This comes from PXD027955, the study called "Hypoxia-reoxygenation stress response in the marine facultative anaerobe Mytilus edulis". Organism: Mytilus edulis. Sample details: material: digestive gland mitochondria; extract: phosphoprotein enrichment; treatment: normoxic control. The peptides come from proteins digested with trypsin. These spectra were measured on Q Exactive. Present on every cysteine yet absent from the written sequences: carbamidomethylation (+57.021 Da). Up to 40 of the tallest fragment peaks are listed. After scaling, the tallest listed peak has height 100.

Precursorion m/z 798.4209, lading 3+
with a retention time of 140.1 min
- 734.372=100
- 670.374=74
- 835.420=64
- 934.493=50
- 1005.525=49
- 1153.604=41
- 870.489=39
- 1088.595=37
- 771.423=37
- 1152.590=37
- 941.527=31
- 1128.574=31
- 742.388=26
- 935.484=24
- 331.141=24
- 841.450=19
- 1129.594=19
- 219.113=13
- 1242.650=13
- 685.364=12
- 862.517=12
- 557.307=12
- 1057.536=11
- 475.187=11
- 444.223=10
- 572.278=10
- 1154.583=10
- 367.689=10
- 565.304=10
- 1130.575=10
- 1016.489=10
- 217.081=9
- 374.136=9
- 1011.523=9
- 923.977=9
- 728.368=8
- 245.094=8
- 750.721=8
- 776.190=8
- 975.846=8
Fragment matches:
ion	m/z
y6	734.372
y6^2+	367.689
y7 +T	835.420
y8 +V	934.493
y9 +A	1005.525
y10 +F	1152.590
b4	444.223
b5 +L	557.307
b7 +GA	685.364
b8 +G	742.388
b9 +V	841.450
b11 +SE	1057.536
b12 +A	1128.574
y6-CH4SO	670.374
y7-CH4SO	771.423
y8-CH4SO	870.489
y9-CH4SO	941.527
y10-CH4SO	1088.595
internal-SE	217.081
internal-FA	219.113
internal-PM[+15.9949]	245.094
internal-LCG	331.141
internal-PM[+15.9949]E	374.136
internal-TPM[+15.9949]E	475.187
y10 isotope	1153.604
Call: LLCGLGAGVSEAIFAVTPM[+15.9949]ETLK (0.99)
Modifications: oxidation on M19
Chemical formula: C106H177N25O33S2
Calculated monoisotopic mass: 2392.2382 Da
Error: +1.1 ppm
Explained intensity: 82%
Cleavages seen: 12 of 22
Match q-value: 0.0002
Precursor neutral mass: 2392.241 Da